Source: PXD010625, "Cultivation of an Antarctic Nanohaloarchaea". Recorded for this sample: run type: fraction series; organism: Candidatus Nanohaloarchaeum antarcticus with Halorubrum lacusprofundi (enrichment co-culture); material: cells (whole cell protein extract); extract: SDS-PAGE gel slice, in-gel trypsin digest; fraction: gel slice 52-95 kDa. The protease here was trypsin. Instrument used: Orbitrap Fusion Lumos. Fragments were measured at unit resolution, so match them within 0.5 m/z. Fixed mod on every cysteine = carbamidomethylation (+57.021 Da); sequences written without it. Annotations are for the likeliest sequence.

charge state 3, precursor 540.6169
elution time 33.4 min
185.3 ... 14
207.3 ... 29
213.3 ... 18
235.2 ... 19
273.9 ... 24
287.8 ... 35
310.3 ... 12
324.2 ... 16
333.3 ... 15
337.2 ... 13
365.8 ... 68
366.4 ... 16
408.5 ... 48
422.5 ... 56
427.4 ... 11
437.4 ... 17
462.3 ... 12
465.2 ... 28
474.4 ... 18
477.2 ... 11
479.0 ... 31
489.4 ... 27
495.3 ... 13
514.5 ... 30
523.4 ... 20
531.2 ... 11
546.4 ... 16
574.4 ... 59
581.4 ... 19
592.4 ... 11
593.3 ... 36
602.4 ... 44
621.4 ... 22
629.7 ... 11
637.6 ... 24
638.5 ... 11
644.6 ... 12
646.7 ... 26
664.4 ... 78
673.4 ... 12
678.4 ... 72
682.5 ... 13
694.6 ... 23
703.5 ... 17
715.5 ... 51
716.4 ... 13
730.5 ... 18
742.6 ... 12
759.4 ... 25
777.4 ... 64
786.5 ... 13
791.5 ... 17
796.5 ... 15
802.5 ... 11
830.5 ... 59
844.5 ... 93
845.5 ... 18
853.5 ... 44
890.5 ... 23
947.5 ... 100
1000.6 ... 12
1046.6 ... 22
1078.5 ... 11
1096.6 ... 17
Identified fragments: y9 = 947.5; y6 = 664.4; b6 2+ = 365.8; y7 = 777.4; b4 = 574.4; b7 2+ = 422.5; y5 = 593.3; b4 2+ = 287.8; b8 2+ = 479.0; b9 2+ = 514.5; y7-H2O = 759.4; y8 = 890.5; y10 = 1046.6; b6 = 730.5; y9 2+ = 474.4; b2 = 324.2; y3 = 333.3; b5 2+ = 337.2; b5 = 673.4; y4 = 462.3; b11 2+ = 644.6; y11 2+ = 592.4
Best match: HWLHVGLLAMEGEK (99%)
Molecular formula: C74H114N20O19S
Theoretical neutral mass: 1618.8290 Da
Mass error: -0.1 ppm
Matched intensity: 43%
Bond coverage: 10 of 13
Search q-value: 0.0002
Observed mass: 1618.829 Da
Order not fixed by the main ion series: H1-W2, G12-K14